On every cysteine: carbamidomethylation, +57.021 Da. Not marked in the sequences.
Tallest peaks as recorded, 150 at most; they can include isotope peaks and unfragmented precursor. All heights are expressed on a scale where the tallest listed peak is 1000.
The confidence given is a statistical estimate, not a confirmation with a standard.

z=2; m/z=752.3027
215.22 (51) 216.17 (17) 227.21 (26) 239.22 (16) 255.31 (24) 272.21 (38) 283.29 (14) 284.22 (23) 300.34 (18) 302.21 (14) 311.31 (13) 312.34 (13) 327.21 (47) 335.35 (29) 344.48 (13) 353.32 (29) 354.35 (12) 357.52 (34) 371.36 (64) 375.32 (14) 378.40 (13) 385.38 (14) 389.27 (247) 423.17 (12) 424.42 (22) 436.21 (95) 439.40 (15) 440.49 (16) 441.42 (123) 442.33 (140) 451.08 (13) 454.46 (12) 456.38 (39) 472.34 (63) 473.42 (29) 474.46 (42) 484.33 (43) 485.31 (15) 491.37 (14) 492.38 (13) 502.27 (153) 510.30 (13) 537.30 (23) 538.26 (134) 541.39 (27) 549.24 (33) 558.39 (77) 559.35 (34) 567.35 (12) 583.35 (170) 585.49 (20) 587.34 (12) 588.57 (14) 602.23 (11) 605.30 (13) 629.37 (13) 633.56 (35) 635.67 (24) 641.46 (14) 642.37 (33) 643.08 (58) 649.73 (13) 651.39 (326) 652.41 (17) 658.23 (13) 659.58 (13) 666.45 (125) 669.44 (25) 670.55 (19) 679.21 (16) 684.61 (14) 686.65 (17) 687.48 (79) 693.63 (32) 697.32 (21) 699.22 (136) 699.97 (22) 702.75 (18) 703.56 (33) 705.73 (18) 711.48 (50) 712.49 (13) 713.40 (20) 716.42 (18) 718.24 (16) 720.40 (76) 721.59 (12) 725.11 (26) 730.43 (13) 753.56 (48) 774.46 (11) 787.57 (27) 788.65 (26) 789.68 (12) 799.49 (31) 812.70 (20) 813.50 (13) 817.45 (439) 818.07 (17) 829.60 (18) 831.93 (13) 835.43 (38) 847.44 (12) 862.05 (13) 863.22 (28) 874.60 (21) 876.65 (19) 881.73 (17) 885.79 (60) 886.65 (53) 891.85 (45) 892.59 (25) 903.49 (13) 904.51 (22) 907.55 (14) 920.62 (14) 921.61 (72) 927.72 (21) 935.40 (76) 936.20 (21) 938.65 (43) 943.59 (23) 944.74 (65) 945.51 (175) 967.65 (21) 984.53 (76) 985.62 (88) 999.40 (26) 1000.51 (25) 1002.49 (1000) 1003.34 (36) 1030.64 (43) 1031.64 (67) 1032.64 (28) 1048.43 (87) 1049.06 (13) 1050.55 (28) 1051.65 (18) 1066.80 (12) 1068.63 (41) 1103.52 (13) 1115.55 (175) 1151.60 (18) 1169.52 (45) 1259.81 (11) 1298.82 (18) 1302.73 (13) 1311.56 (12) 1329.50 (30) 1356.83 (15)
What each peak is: 335.35 y2 | 436.21 y3 | 583.35 y4 | 817.45 y6 | 945.51 y7 | 1002.49 y8 | 1115.55 y9 | 558.39 y9^2 | 651.39 y10^2 | 389.27 b3 | 502.27 b4 | 559.35 b5 | 687.48 b6 | 921.61 b8 | 1068.63 b9 | 1169.52 b10 | 713.40 y5-NH3 | 799.49 y6-H2O | 984.53 y8-H2O | 484.33 b4-H2O | 541.39 b5-H2O | 669.44 b6-H2O | 904.51 b8-NH3 | 1050.55 b9-H2O | 485.31 b4-H2O iso1 | 1003.34 y8 iso1 | 1051.65 b9-H2O iso1
Top hit: SDWLGQSM[Oxidation]FTCR
Estimated confidence: 99%
Theoretical neutral mass: 1502.6282 Da | Explained intensity: 49% | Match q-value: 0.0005 | Source protein: Immunoglobulin heavy constant mu (IGHM, P01871) | Location: 187-198 | Protein's organism: Homo sapiens | Peptide ends: one end was not made by the enzyme

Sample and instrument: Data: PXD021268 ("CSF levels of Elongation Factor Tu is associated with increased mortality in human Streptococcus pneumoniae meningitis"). Sample from Homo sapiens. Sample conditions: material: cerebrospinal fluid; clinical group: pneumococcal meningitis; time: hospital admission, before antibiotics. The digesting enzyme was trypsin. Instrument and fragmentation method: LTQ Orbitrap, CID. Fragment masses are of low resolution, good to about 0.5 m/z.